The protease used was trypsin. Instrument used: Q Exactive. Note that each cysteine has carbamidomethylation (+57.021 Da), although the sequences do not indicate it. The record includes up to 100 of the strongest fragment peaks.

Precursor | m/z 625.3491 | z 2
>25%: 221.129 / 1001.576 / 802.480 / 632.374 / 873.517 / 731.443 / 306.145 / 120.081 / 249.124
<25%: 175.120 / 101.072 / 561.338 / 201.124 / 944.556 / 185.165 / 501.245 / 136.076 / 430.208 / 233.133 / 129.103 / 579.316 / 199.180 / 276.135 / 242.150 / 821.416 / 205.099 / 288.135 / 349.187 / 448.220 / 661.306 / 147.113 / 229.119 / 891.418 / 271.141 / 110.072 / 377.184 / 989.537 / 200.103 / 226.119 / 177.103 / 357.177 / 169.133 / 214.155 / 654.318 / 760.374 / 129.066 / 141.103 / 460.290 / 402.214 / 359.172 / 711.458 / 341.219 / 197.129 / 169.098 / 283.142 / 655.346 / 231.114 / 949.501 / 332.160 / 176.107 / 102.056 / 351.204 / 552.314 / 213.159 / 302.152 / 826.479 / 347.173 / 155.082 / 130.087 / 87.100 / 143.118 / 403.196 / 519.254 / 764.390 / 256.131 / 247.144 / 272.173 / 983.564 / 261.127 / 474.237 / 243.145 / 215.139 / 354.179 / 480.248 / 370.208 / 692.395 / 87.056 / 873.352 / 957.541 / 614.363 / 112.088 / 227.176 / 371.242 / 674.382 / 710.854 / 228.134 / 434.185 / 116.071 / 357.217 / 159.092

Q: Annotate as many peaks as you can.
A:
y1 +R: 175.120
y4 +TIA: 460.290
y5 +T: 561.338
y6 +A: 632.374
y7 +V: 731.443
y8 +A: 802.480
y9 +A: 873.517
y10 +A: 944.556
y11 +G: 1001.576
b2 +TF: 249.124
b3 +G: 306.145
b4 +A: 377.184
b5 +A: 448.220
b6 +A: 519.254
y6-H2O: 614.363
y7-H2O^2+: 357.217
y11-H2O: 983.564
b2-H2O: 231.114
b3-H2O: 288.135
b4-H2O: 359.172
b5-H2O: 430.208
b6-H2O: 501.245
a2: 221.129
a4: 349.187
int GA-CO: 101.072
int GA: 129.066
int FG-CO: 177.103
int TI-H2O: 197.129
int GAA: 200.103
int FG: 205.099
int TI: 215.139
int AAV: 242.150
int GAAA: 271.141
int FGA: 276.135
int FGAA: 347.173
imm R-NH3: 112.088
imm F: 120.081

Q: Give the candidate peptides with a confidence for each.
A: TFGAAAVATTIAR (0.99)

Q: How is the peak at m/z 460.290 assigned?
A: Identity of m/z 460.290: y4 - the last 4 residues (TIAR), charge 1+.

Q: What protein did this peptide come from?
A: Uncharacterized protein (FUG_LOCUS580822, A0A679P0X8, Gibberella zeae), residues 326 to 338.